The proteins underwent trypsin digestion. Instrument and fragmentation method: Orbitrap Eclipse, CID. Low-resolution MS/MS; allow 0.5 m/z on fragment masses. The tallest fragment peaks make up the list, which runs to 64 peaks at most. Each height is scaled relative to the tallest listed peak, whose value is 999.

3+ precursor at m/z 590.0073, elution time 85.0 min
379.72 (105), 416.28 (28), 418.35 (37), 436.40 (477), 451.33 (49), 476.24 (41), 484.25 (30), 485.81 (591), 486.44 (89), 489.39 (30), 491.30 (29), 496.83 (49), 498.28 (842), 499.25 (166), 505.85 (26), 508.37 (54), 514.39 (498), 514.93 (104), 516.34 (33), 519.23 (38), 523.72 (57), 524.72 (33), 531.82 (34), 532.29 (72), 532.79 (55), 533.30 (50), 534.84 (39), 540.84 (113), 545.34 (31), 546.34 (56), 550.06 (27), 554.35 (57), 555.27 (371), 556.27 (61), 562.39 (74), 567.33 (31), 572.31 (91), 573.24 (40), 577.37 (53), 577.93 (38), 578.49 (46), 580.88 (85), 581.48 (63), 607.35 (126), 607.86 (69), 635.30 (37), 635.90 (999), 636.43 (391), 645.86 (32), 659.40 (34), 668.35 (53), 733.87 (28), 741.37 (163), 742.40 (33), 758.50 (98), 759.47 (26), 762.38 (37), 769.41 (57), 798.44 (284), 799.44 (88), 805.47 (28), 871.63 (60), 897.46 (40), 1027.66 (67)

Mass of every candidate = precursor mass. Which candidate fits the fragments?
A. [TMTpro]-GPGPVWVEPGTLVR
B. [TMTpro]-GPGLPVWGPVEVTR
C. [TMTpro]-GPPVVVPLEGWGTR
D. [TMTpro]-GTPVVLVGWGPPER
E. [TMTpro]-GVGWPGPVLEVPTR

Best fit: D

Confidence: confident
Marked peaks: {"b10++": 635.90, "y4+": 498.28, "b7++": 485.81, "b8++": 514.39, "b6++": 436.40, "y5+": 555.27, "y7+": 798.44, "y4+ M+1": 499.25, "y6+": 741.37, "b9++": 607.35, "b5++": 379.72, "b5+": 758.50, "y7+ M+1": 799.44, "b8+": 1027.66, "y5+ M+1": 556.27, "b6+": 871.63, "y8+": 897.46, "b4+": 659.40, "y6+ M+1": 742.40, "b5+ M+1": 759.47}